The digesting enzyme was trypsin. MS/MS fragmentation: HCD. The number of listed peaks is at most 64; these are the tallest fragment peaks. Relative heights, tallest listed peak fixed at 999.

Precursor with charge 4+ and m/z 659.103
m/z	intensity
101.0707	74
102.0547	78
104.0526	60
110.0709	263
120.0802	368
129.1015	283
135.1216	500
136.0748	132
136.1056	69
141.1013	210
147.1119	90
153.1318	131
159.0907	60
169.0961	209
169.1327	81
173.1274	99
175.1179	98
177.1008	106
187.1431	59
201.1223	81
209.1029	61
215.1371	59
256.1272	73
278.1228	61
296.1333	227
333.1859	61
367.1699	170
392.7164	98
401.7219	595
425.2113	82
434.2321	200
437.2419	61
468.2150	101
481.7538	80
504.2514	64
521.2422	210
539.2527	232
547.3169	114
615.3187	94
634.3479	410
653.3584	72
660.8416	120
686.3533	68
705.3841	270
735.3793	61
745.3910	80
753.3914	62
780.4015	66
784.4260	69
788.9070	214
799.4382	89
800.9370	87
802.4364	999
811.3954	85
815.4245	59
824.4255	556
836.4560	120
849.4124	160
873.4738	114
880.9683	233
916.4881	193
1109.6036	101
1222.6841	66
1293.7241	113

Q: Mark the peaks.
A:
175.1179: y1 +R
333.1859: y3 +SA
434.2321: y4 +T
547.3169: y5 +L
634.3479: y6 +S
705.3841: y7 +A
802.4364: y8 +P
401.7219: y8^2+
873.4738: y9 +A
437.2419: y9^2+
800.9370: y17^2+
836.4560: y18^2+ +A
296.1333: b3 +SAH
367.1699: b4 +A
468.2150: b5 +T
539.2527: b6 +A
735.3793: b8 +PV
849.4124: b9 +N
425.2113: b9^2+
481.7538: b10^2+ +I
753.3914: b16^2+
788.9070: b17^2+ +A
824.4255: b18^2+ +A
880.9683: b19^2+ +L
916.4881: b20^2+ +A
784.4260: y8-H2O
392.7164: y8-H2O^2+
278.1228: b3-H2O
521.2422: b6-H2O
780.4015: b17-NH3^2+
815.4245: b18-H2O^2+
141.1013: AP-CO internal
169.0961: AP internal
173.1274: SL-CO internal
187.1431: LT-CO internal
201.1223: SL internal
209.1029: AH internal
215.1371: LT internal
256.1272: PAS internal
110.0709: imm. H

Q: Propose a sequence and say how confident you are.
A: SAHATAPVNIAGSRTAAALAPASLTSAR
Posterior probability: 99%
Competing matches: n/a

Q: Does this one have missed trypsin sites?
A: Yes; the enzyme missed 1, after R14.

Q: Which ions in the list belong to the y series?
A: y1, y3, y4, y5, y6, y7, y8, y9, y17 and y18.